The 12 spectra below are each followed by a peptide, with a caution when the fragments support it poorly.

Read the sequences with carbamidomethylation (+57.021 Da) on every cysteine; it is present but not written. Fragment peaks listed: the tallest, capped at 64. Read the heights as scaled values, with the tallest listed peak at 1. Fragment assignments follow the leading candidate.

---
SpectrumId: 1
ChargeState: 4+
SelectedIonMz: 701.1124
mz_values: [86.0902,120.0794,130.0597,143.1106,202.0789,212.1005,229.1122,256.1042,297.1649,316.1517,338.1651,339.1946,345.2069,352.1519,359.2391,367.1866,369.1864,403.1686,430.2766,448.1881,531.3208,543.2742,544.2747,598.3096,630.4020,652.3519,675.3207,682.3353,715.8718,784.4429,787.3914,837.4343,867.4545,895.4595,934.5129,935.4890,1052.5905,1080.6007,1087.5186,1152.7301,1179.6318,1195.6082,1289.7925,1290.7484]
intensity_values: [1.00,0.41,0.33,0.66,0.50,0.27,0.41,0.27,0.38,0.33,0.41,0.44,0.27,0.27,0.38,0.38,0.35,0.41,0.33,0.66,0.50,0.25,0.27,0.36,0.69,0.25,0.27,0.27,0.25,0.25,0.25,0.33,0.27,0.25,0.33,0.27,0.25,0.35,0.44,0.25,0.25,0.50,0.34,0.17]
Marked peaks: 359.24 -> y3+ +ALR; 430.28 -> y4+ +A; 531.32 -> y5+ +T; 630.40 -> y6+ +V; 1080.60 -> y10+; 1195.61 -> y11+ +D; 598.31 -> y11++; 448.19 -> b5+; 316.15 -> IDS internal; 120.08 -> imm. F
Sequence: DGAGFLINLIDSPGHVDFSSEVTAALR, probability 0.60
Measured neutral mass: 2800.420 Da

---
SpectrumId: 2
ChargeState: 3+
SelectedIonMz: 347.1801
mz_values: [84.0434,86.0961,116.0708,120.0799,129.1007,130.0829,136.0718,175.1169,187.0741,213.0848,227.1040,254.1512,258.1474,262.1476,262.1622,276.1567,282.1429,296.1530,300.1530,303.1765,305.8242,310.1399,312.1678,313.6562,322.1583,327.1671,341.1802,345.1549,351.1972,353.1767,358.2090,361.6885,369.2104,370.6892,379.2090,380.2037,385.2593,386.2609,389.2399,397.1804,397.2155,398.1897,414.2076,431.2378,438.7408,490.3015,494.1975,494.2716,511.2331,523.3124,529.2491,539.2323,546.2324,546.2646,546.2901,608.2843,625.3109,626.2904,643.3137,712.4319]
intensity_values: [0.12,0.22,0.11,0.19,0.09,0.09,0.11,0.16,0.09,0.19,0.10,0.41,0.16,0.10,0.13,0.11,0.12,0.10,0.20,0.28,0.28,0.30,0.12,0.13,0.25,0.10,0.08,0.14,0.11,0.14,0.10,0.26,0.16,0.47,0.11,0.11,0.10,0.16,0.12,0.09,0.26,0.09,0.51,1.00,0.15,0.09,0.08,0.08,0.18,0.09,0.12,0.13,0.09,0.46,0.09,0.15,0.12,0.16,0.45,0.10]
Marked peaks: 175.12 -> y1+ +R; 303.18 -> y2+ +Q; 431.24 -> y3+ +Q; 546.26 -> y4+ +D; 643.31 -> y5+ +P; 322.16 -> y5++; 370.69 -> y6++ +P; 187.07 -> b2+ +EG; 300.15 -> b3+ +I; 397.22 -> b4+ +P; 414.21 -> y3-NH3+; 625.31 -> y5-H2O+; 626.29 -> y5-NH3+; 361.69 -> y6-H2O++; 282.14 -> b3-H2O+; 369.21 -> a4+; 341.18 -> precursor-H2O+++; 213.08 -> PD internal; 310.14 -> PPD internal; 84.04 -> imm. E-H2O; 86.10 -> imm. L/I
Sequence: EGIPPDQQR, probability 0.90
Modifications: none; Molecular formula: C43H70N14O16; Monoisotopic mass: 1038.5094 Da; Mass error: +8.7 ppm; Bond coverage: 7 of 8; Measured neutral mass: 1038.518 Da; Order not shown by the fragments: E1-G2

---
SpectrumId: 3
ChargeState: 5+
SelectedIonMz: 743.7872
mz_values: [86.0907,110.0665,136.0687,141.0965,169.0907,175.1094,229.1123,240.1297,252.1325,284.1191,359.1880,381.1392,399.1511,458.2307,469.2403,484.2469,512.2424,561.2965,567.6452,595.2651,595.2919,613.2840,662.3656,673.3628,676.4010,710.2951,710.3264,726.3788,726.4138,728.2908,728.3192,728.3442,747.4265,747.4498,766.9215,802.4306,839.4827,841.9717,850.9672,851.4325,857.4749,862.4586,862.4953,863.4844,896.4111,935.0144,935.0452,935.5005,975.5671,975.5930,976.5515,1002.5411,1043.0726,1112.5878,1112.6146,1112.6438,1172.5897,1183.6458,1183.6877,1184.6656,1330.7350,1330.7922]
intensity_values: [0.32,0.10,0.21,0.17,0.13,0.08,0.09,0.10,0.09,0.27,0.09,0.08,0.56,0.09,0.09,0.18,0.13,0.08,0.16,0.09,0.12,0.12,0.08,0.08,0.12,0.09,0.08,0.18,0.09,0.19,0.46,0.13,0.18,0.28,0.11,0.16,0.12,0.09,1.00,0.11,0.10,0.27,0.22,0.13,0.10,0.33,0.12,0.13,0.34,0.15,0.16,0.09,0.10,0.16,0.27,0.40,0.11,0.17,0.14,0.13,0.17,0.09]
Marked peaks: 676.40 -> y6+; 747.43 -> y7+ +A; 862.46 -> y8+ +D; 975.57 -> y9+ +L; 1112.61 -> y10+ +H; 1183.65 -> y11+ +A; 1330.74 -> y12+ +F; 766.92 -> y14++ +TT; 802.43 -> y15++ +A; 850.97 -> y16++ +P; 567.65 -> y16+++; 935.01 -> y18++ +PA; 359.19 -> b4+; 673.36 -> b7+ +SVQ; 857.47 -> b9+ +AI; 240.13 -> b3-H2O+; 726.38 -> b8-H2O+; 839.48 -> b9-H2O+; 1002.54 -> b10-H2O+; 399.15 -> PADD internal; 512.24 -> PADDL internal; 613.28 -> PADDLT internal
Sequence: GSITSVQAIYVPADDLTDPAPATTFAHLDATTVLSR, probability 0.90
Modifications: none; Molecular formula: C164H260N42O56; Monoisotopic mass: 3713.8788 Da; Mass error: +5.6 ppm; Bond coverage: 14 of 35; Measured neutral mass: 3713.900 Da; Order not shown by the fragments: G1-T4, S5-Q7, A8-I9, Y10-D18, P19-A20, T31-R36

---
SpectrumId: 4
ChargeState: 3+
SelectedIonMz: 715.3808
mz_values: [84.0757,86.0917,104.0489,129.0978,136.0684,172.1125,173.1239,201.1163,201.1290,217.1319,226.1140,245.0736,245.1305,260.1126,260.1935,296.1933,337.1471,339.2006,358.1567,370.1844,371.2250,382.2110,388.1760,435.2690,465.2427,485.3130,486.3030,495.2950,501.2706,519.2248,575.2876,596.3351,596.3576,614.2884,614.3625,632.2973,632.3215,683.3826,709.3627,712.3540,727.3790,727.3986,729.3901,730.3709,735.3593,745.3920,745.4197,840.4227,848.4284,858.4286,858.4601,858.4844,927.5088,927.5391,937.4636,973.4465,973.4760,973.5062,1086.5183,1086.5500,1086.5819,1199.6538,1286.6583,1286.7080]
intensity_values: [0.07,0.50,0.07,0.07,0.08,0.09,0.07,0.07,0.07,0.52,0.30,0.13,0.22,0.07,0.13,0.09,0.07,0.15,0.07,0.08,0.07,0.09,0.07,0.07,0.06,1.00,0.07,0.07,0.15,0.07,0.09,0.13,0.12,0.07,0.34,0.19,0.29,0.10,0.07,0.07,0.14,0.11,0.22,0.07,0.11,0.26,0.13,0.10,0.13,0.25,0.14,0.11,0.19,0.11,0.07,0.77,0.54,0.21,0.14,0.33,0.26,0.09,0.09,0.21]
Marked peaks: 260.19 -> y2+ +LK; 485.31 -> y4+ +PQ; 614.36 -> y5+ +E; 729.39 -> y6+ +D; 858.43 -> y7+ +E; 973.45 -> y8+ +D; 1086.52 -> y9+ +L; 1286.66 -> y11+ +SL; 245.13 -> b2+ +MI; 575.29 -> b6+; 632.30 -> b7+ +G; 745.39 -> b8+ +I; 858.48 -> b9+ +I; 1286.71 -> b13+; 371.23 -> y3-NH3+; 596.34 -> y5-H2O+; 712.35 -> y6-NH3+; 840.42 -> y7-H2O+; 614.29 -> b7-H2O+; 727.38 -> b8-H2O+; 927.51 -> b10-H2O+; 709.36 -> precursor-H2O+++
Sequence: MITSAAGIISLLDEDEPQLK, probability 0.99
Modifications: none; Molecular formula: C93H158N22O33S; Monoisotopic mass: 2143.1082 Da; Mass error: +5.7 ppm; Bond coverage: 12 of 19; Measured neutral mass: 2143.121 Da; Order not shown by the fragments: M1-I2, T3-A6, S10-L11, P17-Q18, L19-K20

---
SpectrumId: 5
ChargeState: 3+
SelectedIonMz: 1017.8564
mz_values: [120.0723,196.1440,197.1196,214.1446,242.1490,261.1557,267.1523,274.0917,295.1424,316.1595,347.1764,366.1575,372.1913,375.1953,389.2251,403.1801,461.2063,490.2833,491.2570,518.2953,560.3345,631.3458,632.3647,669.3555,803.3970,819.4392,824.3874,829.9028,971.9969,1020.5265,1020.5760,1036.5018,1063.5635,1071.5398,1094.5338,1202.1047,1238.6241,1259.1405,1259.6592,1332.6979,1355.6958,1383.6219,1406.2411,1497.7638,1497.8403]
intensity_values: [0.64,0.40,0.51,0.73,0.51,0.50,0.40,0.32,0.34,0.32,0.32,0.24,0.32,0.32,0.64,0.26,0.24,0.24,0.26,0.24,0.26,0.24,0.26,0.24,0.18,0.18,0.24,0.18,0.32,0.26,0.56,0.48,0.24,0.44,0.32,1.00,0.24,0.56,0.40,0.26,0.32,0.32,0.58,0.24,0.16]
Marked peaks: 560.33 -> y5+; 1020.53 -> y9+; 1497.76 -> y13+; 972.00 -> y16++ +VWC; 1071.54 -> y18++ +AQ; 1202.10 -> y20++ +NF; 242.15 -> b2+ +QL; 389.23 -> b3+ +F; 372.19 -> b3-NH3+; 461.21 -> PEYA internal
Sequence: QLFFLNFAQVWCGTYRPEYAVNSIK, probability 0.90
Modifications: only the fixed ones; Molecular formula: C144H207N35O37S; Monoisotopic mass: 3050.5113 Da; Mass error: +11.8 ppm; Bond coverage: 8 of 24; Measured neutral mass: 3050.547 Da; Order not shown by the fragments: Q1-L2, F4-L5, N6-F7, A8-Q9, V10-C12, G13-R16, P17-A20, V21-K25

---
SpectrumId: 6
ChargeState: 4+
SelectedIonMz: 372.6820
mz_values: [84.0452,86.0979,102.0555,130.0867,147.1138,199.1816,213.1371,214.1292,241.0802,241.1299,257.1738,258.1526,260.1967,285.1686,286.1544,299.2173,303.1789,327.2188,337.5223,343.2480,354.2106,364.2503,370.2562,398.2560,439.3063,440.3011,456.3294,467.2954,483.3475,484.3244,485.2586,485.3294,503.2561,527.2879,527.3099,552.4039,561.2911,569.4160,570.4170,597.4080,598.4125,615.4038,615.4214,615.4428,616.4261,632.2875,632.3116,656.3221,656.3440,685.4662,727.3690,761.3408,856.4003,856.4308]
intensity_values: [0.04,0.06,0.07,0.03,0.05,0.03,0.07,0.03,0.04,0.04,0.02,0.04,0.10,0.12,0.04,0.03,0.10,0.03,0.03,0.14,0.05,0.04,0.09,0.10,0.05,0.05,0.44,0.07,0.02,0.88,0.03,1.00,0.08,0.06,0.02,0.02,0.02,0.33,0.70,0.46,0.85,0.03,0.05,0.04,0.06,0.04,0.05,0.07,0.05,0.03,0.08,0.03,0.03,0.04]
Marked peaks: 303.18 -> y2+ +QR; 503.26 -> y4+ +EA; 632.31 -> y5+ +E; 761.34 -> y6+ +E; 285.17 -> b2+ +RQ; 398.26 -> b3+ +L; 527.29 -> b4+ +E; 656.34 -> b5+ +E; 727.37 -> b6+ +A; 856.43 -> b7+ +E; 286.15 -> y2-NH3+; 485.26 -> y4-H2O+; 257.17 -> a2+; 370.26 -> a3+; 84.05 -> imm. E-H2O; 86.10 -> imm. L/I; 102.06 -> imm. E
Sequence: RQLEEAEEEAQR, probability 0.90
Modifications: none; Molecular formula: C59H98N20O25; Monoisotopic mass: 1486.7012 Da; Mass error: -1.5 ppm; Bond coverage: 8 of 11; Measured neutral mass: 1486.699 Da; Order not shown by the fragments: R1-Q2, E9-A10, Q11-R12

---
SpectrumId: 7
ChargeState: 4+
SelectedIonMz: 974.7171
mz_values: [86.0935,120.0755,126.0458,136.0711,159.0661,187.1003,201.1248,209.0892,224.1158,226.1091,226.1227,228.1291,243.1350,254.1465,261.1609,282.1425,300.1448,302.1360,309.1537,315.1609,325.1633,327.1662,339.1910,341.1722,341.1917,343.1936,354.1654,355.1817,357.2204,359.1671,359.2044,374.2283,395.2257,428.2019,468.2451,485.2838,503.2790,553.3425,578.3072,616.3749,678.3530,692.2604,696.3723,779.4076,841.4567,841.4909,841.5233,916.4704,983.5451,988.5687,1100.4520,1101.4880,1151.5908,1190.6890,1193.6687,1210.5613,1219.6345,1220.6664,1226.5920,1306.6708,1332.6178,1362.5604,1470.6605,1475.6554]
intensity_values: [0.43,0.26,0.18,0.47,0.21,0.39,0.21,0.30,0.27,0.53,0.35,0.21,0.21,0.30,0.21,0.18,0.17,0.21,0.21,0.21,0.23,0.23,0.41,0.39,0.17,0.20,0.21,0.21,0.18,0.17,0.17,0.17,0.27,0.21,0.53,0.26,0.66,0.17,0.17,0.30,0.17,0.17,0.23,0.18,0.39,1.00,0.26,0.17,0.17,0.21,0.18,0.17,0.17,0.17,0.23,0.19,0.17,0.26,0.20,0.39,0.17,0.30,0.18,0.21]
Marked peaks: 261.16 -> y2+ +NK; 503.28 -> y4+ +EI; 616.37 -> y5+ +I; 841.49 -> y7+ +PQ; 988.57 -> y8+ +F; 1219.63 -> y11+ +GSS; 1306.67 -> y12+ +S; 357.22 -> y3-NH3+; 485.28 -> y4-H2O+; 243.14 -> y4-H2O++; 254.15 -> b3-H2O+; 341.19 -> b4-H2O+; 302.14 -> DVS internal; 86.09 -> imm. L/I
Sequence: GTISVGVDATDLFDRYDEEYEDVSGSSFPQIEINK, probability 0.60
Measured neutral mass: 3894.839 Da

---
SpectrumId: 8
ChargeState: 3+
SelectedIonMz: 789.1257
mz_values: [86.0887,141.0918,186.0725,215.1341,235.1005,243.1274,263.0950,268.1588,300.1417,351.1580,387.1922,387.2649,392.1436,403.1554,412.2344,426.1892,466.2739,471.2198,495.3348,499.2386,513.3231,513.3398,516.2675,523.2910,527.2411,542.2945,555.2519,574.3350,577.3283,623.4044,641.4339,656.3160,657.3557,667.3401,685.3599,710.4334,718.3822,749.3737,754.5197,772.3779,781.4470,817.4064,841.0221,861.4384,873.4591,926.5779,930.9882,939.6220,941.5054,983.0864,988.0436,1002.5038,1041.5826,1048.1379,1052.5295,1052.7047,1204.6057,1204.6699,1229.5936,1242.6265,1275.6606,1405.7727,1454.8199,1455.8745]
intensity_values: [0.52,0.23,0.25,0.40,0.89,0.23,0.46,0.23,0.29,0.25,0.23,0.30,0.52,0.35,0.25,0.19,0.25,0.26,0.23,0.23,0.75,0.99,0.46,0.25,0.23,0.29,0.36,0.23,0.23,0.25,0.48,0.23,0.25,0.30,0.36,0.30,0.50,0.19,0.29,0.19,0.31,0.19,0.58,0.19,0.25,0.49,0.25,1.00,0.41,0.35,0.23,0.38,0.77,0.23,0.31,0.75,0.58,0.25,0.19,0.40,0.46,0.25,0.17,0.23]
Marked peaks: 513.34 -> y5+; 641.43 -> y6+ +K; 754.52 -> y7+ +I; 1454.82 -> y13+; 841.02 -> y15++ +LL; 983.09 -> y18++ +NGI; 685.36 -> b7+; 555.25 -> b6-NH3+; 667.34 -> b7-H2O+; 657.36 -> a7+
Sequence: TGLENGILLCELLNAIKPGLVK, probability 0.90
Modifications: only the fixed ones; Molecular formula: C106H185N27O31S; Monoisotopic mass: 2364.3451 Da; Mass error: +4.3 ppm; Bond coverage: 6 of 21; Measured neutral mass: 2364.355 Da; Order not shown by the fragments: T1-E4, N5-I7, C10-A15, P18-K22

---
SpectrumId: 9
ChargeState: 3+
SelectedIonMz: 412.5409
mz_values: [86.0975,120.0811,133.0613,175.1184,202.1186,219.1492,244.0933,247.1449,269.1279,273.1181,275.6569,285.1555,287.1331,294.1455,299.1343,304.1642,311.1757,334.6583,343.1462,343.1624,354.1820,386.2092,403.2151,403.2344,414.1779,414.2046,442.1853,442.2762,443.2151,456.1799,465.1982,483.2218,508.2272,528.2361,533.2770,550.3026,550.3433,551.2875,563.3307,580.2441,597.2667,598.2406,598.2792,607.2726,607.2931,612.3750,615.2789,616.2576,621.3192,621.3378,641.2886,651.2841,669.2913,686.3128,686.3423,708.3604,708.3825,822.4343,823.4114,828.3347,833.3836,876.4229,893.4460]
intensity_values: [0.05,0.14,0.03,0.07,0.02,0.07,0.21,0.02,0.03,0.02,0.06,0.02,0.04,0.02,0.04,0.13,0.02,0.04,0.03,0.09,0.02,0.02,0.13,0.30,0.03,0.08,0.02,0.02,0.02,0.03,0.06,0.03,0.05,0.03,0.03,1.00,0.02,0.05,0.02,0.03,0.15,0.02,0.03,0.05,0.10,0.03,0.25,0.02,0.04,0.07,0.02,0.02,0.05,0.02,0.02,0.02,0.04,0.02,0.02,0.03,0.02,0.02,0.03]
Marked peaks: 175.12 -> y1+ +R; 304.16 -> y2+ +E; 403.23 -> y3+ +V; 202.12 -> y3++; 550.30 -> y4+ +F; 275.66 -> y4++; 621.34 -> y5+ +A; 311.18 -> y5++; 708.36 -> y6+ +S; 893.45 -> y8+ +AN; 244.09 -> b2+ +DQ; 343.16 -> b3+ +V; 414.20 -> b4+ +A; 528.24 -> b5+ +N; 615.28 -> b6+ +S; 686.31 -> b7+ +A; 833.38 -> b8+ +F; 287.13 -> y2-NH3+; 386.21 -> y3-NH3+; 533.28 -> y4-NH3+; 876.42 -> y8-NH3+; 597.27 -> b6-H2O+; 598.24 -> b6-NH3+; 669.29 -> b7-NH3+; 219.15 -> FV-CO internal; 247.14 -> FV internal; 273.12 -> ANS internal; 285.16 -> VAN internal; 120.08 -> imm. F
Sequence: DQVANSAFVER, probability 0.99
Modifications: none; Molecular formula: C52H82N16O19; Monoisotopic mass: 1234.5942 Da; Mass error: +5.4 ppm; Bond coverage: 9 of 10; Measured neutral mass: 1234.601 Da; Order not shown by the fragments: D1-Q2

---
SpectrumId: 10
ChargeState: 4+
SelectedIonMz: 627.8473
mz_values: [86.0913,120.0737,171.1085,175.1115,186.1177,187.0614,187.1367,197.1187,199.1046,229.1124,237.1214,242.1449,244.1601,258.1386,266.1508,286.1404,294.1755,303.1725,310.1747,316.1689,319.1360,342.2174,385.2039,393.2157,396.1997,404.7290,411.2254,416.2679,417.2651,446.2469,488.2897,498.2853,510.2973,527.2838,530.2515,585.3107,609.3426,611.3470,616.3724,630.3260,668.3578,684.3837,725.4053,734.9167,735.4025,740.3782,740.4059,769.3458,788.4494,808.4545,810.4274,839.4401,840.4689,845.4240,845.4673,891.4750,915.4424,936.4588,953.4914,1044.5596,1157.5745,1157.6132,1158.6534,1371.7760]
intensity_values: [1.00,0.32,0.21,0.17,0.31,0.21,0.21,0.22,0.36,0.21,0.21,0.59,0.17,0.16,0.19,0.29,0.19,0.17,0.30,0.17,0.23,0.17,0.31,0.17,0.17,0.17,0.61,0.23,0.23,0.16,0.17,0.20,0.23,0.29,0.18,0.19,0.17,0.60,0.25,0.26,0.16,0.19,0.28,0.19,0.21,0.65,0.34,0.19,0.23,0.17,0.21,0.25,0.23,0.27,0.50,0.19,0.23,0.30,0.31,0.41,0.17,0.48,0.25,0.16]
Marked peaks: 310.17 -> y2+ +YK; 411.23 -> y3+ +T; 510.30 -> y4+ +V; 611.35 -> y5+ +T; 740.38 -> y6+ +E; 839.44 -> y7+ +V; 953.49 -> y8+ +N; 1157.57 -> y10+ +GF; 527.28 -> b5+; 725.41 -> b7+ +VV; 393.22 -> y3-H2O+; 936.46 -> y8-NH3+; 808.45 -> b8-H2O+; 286.14 -> VGE internal; 385.20 -> VGEV internal; 630.33 -> PTIGFN internal
Sequence: LQVGEVVTTIPTIGFNVETVTYK, probability 0.90
Modifications: none; Molecular formula: C115H186N26O36; Monoisotopic mass: 2507.3523 Da; Mass error: +3.1 ppm; Bond coverage: 10 of 22; Measured neutral mass: 2507.360 Da; Order not shown by the fragments: L1-E5, T8-I13, G14-F15, Y22-K23

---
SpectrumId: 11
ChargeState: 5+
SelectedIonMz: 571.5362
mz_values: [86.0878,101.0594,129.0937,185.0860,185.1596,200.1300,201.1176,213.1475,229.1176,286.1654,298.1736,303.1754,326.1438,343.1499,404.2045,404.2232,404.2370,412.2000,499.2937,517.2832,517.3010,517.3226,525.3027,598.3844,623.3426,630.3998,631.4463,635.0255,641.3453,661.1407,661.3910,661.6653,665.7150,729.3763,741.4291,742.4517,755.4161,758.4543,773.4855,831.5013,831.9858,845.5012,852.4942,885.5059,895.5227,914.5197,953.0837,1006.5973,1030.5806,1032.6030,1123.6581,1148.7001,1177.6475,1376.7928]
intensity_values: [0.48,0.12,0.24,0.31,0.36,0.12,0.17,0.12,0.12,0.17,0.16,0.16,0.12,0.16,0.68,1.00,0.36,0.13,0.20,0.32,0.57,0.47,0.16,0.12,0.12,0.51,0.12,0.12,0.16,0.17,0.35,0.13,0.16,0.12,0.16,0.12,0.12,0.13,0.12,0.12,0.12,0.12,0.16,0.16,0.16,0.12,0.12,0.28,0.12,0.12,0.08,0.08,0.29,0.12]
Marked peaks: 303.18 -> y2+ +QR; 404.22 -> y3+ +T; 517.30 -> y4+ +I; 630.40 -> y5+ +L; 758.45 -> y6+ +Q; 845.50 -> y7+ +S; 1030.58 -> y9+ +NA; 1177.65 -> y10+ +F; 1376.79 -> y12+ +AK; 895.52 -> y16++; 852.49 -> b8+; 499.29 -> y4-H2O+; 741.43 -> y6-NH3+
Sequence: VLPSIVNEVLKSVVAKFNASQLITQR, probability 0.90
Modifications: none; Molecular formula: C129H221N35O37; Monoisotopic mass: 2852.6488 Da; Mass error: -1.5 ppm; Bond coverage: 11 of 25; Measured neutral mass: 2852.645 Da; Order not shown by the fragments: V1-E8, V9-L10, K11-V14, A15-K16, N18-A19, Q25-R26

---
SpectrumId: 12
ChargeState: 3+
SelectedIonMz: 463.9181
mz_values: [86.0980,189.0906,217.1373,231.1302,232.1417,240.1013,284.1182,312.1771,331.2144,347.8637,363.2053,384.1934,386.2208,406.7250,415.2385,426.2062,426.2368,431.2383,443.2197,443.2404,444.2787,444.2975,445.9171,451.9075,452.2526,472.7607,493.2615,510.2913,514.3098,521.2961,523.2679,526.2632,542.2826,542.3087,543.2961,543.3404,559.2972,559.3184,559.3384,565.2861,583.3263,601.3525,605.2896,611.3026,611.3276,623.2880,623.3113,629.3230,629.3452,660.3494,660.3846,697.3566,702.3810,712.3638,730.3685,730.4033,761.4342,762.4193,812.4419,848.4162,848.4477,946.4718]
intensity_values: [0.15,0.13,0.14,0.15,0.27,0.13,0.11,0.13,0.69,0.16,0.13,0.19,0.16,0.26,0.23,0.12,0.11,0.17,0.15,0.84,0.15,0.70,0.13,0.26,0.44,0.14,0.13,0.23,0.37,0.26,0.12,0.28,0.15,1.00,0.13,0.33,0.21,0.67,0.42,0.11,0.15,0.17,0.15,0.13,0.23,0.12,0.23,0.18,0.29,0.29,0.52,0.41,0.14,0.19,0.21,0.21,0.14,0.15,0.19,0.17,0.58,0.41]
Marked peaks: 232.14 -> y2+ +GR; 331.21 -> y3+ +V; 444.30 -> y4+ +L; 559.32 -> y5+ +D; 660.38 -> y6+ +T; 761.43 -> y7+ +T; 848.45 -> y8+ +S; 386.22 -> b3+ +RTQ; 443.24 -> b4+ +G; 542.31 -> b5+ +V; 629.35 -> b6+ +S; 730.40 -> b7+ +T; 946.47 -> b9+ +TD; 426.21 -> b4-NH3+; 611.33 -> b6-H2O+; 712.36 -> b7-H2O+; 189.09 -> ST internal; 86.10 -> imm. L/I
Sequence: RTQGVSTTDLVGR, probability 0.99
Modifications: none; Molecular formula: C56H100N20O21; Monoisotopic mass: 1388.7372 Da; Mass error: -3.4 ppm; Bond coverage: 9 of 12; Measured neutral mass: 1388.732 Da; Order not shown by the fragments: R1-Q3, G12-R13

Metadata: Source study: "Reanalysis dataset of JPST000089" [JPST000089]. Sample source (organism): Homo sapiens. Proteins were proteolysed with trypsin. Mass spectrometer: TripleTOF 5600.